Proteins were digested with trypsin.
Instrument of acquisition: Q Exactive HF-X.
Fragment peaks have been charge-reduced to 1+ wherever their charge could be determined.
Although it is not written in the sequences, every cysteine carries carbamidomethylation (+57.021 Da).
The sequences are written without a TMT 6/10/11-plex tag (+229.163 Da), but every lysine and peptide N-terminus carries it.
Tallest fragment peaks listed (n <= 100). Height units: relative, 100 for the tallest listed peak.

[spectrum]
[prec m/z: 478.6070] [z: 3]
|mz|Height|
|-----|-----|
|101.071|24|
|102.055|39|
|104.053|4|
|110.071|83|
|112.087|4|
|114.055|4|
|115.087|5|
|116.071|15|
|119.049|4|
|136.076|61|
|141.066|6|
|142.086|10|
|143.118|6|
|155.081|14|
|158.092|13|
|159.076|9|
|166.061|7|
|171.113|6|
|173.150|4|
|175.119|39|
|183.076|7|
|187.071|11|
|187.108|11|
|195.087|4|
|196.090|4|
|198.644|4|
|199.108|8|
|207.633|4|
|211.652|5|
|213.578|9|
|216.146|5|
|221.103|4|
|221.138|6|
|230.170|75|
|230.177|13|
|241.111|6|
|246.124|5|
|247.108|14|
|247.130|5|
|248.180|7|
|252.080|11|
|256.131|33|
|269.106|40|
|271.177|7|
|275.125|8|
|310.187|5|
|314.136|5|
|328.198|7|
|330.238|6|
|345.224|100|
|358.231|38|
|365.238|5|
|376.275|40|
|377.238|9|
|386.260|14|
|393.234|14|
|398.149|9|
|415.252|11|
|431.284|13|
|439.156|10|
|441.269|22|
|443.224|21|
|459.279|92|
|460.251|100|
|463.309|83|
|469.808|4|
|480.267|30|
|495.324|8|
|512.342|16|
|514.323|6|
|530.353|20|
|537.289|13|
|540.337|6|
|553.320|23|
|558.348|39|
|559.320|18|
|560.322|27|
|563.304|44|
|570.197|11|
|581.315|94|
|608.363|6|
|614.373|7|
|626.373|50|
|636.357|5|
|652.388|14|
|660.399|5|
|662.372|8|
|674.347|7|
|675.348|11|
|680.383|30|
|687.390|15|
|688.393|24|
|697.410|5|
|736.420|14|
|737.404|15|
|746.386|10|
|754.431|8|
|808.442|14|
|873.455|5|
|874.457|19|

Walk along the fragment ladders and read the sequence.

The precursor has m/z 478.6070 and charge 3+, which gives a neutral mass of 1432.799 Da.

y ladder, starting at 19.018 for water plus a proton, read from the C-terminus:
y1 376.275: +357.257 = K(+229.16)
y2 463.309: +87.034 = S
y3 626.373: +163.064 = Y
y4 754.431: +128.058 = Q
Remaining mass between the last y ion and MH+: 679.38 = an open gap

b ladder as read from the N-terminus, with a proton (1.007) as the base:
b1 393.234: +392.227 = Y with the terminal +229.16
b2 480.267: +87.033 = S
b3 581.315: +101.048 = T
b4 680.383: +99.068 = V
b5 808.442: +128.059 = Q
MH+ - H2O - last b ion: 607.35 = an open gap

The peptide in the match is YSTVQYSK, at 1432.797 Da by calculation.

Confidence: 0.99
Peaks accounted for: 101.071: imm Q, 136.076: imm Y, 230.170: whole tag, 365.238: a1, 376.275: y1, 393.234: b1, 463.309: y2, 480.267: b2, 553.320: a3, 563.304: b3-H2O, 581.315: b3, 608.363: y3-H2O, 626.373: y3, 652.388: a4, 662.372: b4-H2O, 680.383: b4, 736.420: y4-H2O, 737.404: y4-NH3, 754.431: y4, 808.442: b5